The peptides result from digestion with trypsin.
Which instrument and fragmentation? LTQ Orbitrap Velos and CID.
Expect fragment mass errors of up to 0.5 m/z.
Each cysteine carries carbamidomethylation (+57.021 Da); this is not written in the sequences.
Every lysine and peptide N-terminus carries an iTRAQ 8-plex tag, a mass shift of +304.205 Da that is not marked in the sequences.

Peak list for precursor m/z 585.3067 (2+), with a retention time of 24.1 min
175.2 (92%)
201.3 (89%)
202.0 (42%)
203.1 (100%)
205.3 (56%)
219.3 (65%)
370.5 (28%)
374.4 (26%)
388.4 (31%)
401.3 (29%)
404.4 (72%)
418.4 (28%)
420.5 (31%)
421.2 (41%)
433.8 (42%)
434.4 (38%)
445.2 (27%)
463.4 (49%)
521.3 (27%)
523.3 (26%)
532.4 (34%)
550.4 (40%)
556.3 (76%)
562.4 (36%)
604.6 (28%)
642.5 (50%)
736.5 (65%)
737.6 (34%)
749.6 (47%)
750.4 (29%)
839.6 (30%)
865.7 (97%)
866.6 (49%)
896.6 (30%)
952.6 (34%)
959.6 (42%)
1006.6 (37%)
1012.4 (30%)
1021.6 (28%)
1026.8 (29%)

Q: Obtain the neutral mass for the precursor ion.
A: 1168.599 Da, found by subtracting 1.00728 from the m/z and multiplying the difference by 2.

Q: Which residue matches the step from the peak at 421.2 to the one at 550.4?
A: A difference of 129.2 is observed; it matches glutamate (E), residue mass 129.0.

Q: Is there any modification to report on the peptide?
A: No, there is none to report.

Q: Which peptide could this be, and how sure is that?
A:
- EGEEFVR [probable, 95%]

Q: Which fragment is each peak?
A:
mz,ion
175.2,y(1)
421.2,y(3)
550.4,y(4)
736.5,y(6)
434.4,b(1)
749.6,b(4)
896.6,b(5)
463.4,a(2)
737.6,y(6) isotope